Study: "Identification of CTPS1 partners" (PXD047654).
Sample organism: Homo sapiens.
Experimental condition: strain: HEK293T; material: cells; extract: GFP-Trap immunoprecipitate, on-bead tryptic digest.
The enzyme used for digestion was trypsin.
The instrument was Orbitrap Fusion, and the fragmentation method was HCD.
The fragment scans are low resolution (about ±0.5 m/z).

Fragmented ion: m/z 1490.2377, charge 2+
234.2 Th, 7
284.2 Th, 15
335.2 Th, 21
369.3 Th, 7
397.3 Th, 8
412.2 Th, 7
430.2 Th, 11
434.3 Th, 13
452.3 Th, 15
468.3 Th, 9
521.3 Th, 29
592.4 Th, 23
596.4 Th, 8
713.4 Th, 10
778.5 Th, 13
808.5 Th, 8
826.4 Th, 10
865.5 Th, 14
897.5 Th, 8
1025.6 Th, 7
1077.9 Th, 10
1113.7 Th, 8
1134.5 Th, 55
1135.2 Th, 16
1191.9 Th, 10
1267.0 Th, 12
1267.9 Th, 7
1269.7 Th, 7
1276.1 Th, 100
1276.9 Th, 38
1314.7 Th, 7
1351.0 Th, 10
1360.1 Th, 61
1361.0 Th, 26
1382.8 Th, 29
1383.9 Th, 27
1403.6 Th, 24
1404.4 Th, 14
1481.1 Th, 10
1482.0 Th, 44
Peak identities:
y(3) +TSK	335.2
y(4) +V	434.3
y(5) +S	521.3
y(6) +A	592.4
y(7) +W	778.5
y(8) +S	865.5
y(10) +TF	1113.7
y(11) +R	1269.7
y(12) +L	1382.8
y(19)(2+)	1077.9
y(20)(2+) +I	1134.5
y(21)(2+) +D	1191.9
y(23)(2+) +PA	1276.1
y(25)(2+) +PA	1360.1
y(26)(2+) +S	1403.6
b(5)	430.2
b(8) +PAD	713.4
b(9) +I	826.4
b(10) +A	897.5
b(11) +Q	1025.6
b(5)-H2O	412.2
b(9)-H2O	808.5
prec-H2O(2+)	1481.1
y(12) isotope	1383.9
Likeliest peptide: SSSPAPADIAQTVQEDLRTFSWASVTSK [almost certain, 99%]
Formula: C129H203N35O46; Theoretical neutral mass: 2978.4621 Da; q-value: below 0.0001; Protein match: Ras GTPase-activating protein-binding protein 1 (G3BP1, Q13283); Protein's organism: Homo sapiens